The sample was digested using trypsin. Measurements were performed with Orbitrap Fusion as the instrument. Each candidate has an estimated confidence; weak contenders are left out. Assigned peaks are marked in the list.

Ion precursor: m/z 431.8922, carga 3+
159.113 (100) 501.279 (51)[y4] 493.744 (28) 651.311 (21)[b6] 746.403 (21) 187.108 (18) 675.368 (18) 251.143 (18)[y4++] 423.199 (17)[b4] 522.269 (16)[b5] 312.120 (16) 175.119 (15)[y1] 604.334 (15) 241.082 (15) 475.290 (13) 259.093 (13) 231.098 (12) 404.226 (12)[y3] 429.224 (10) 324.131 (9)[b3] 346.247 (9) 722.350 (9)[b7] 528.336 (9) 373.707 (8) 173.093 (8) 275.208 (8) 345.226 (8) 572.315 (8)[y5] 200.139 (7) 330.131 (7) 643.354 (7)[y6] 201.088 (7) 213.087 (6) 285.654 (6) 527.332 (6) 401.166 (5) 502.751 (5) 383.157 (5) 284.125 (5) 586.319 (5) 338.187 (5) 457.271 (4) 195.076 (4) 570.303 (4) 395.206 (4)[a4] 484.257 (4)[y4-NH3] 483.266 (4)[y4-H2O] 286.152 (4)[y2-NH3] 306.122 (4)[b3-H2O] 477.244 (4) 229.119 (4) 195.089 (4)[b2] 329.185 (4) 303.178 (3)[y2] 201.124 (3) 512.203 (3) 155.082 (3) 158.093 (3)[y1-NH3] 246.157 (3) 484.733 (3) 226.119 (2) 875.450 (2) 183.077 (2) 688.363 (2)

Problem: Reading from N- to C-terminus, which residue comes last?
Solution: Arginine, i.e. R.

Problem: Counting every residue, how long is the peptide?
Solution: 12 residues long.

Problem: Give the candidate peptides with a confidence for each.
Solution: HGEVVEAAPTQR, probability 0.90

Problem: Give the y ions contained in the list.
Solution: y1, y2, y3, y4, y5 and y6.

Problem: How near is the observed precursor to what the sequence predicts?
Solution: Against the calculated m/z of 431.8897, the error is +5.8 ppm.

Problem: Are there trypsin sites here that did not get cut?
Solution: Zero missed sites.

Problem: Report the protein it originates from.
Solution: Peptide/opine/nickel uptake family ABC transporter, ATP-binding protein (SPO0098, Q5LWP9, Ruegeria pomeroyi), residues 224 to 235.